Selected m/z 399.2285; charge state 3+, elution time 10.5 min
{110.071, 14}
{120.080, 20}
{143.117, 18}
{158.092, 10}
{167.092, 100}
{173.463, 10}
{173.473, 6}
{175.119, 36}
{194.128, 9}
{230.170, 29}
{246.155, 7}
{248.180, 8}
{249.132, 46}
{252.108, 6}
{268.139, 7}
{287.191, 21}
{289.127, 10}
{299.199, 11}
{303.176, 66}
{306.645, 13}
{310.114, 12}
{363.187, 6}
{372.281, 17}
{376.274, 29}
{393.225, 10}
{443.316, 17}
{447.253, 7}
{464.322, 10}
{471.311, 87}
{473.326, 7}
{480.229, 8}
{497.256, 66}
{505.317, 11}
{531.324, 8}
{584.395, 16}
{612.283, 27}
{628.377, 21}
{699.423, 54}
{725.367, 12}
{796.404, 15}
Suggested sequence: [+229.1629]-GLALDH[+57.0215]GAR (fairly confident)
Mods: a TMT 6/10/11-plex tag on the N-terminus and carbamidomethylation on H6
Elemental formula: C48[13C]4H87N16[15N]O15
Mass error: -3.0 ppm
Matched intensity: 68%
Cleavages seen: 8 of 8
Protein's organism: Chaetomium thermophilum
Order not fixed by the main ion series: none
Fragment ions:
{110.071, 14} <Imm-H>
{120.080, 20} <unknown>
{143.117, 18} <unknown>
{158.092, 10} <y1-NH3>
{167.092, 100} <unknown>
{173.463, 10} <unknown>
{173.473, 6} <unknown>
{175.119, 36} <y1>
{194.128, 9} <unknown>
{230.170, 29} <cleaved tag>
{246.155, 7} <y2>
{248.180, 8} <unknown>
{249.132, 46} <y4(2+)>
{252.108, 6} <internal H[+57.0215]G>
{268.139, 7} <unknown>
{287.191, 21} <b1>
{289.127, 10} <unknown>
{299.199, 11} <unknown>
{303.176, 66} <y3>
{306.645, 13} <y5(2+)>
{310.114, 12} <internal DH[+57.0215]>
{363.187, 6} <y6(2+)>
{372.281, 17} <a2>
{376.274, 29} <unknown>
{393.225, 10} <prec-H2O(3+)>
{443.316, 17} <a3>
{447.253, 7} <b6(2+)>
{464.322, 10} <unknown>
{471.311, 87} <b3>
{473.326, 7} <unknown>
{480.229, 8} <y4-NH3>
{497.256, 66} <y4>
{505.317, 11} <unknown>
{531.324, 8} <unknown>
{584.395, 16} <b4>
{612.283, 27} <y5>
{628.377, 21} <unknown>
{699.423, 54} <b5>
{725.367, 12} <y6>
{796.404, 15} <y7>

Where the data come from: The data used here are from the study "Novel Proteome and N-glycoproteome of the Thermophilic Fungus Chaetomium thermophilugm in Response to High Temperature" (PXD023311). The sample was prepared from Thermochaetoides thermophila. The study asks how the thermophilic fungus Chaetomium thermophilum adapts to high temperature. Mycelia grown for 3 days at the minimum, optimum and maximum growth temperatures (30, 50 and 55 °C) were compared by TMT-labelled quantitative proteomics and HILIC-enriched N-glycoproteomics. Cleaved with trypsin. The peptide ions were fragmented by HCD; the mass spectrometer was Q Exactive Plus.